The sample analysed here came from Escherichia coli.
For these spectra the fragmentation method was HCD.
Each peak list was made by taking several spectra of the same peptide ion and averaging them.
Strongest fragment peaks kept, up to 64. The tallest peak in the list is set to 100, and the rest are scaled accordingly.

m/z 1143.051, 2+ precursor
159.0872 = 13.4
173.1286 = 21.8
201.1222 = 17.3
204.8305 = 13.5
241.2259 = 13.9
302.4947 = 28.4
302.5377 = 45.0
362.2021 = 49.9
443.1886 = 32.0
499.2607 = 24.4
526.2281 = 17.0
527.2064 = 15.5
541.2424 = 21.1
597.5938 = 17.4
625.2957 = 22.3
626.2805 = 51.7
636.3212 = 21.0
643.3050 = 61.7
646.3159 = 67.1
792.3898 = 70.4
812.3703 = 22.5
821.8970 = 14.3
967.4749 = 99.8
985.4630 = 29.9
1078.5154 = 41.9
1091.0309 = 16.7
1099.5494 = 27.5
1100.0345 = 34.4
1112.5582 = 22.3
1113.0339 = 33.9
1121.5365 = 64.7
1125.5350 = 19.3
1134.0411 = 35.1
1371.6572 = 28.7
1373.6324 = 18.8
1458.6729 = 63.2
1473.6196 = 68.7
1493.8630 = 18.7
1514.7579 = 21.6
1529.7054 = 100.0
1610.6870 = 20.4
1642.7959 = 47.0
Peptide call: SLDNNVIASFEQPFSHHGGTK (prob. 0.99)
Chemical formula: C100H149N29O33
Calculated mass: 2284.0873 Da
Backbone bonds with an ion: 11 of 20
Explained peaks:
- 362.2021: y4
- 499.2607: y5
- 636.3212: y6
- 967.4749: y9
- 1371.6572: y12
- 1458.6729: y13
- 1529.7054: y14
- 1642.7959: y15
- 821.8970: y15 2+
- 985.4630: y18 2+
- 1099.5494: y20 2+
- 201.1222: b2
- 643.3050: b6
- 1078.5154: y10-NH3
- 1091.0309: y20-NH3 2+
- 526.2281: b5-H2O
- 527.2064: b5-NH3
- 625.2957: b6-H2O
- 626.2805: b6-NH3
- 173.1286: a2
- 1134.0411: parent-H2O 2+
- 443.1886: internal DNNV
- 1100.0345: y20 2+ M+1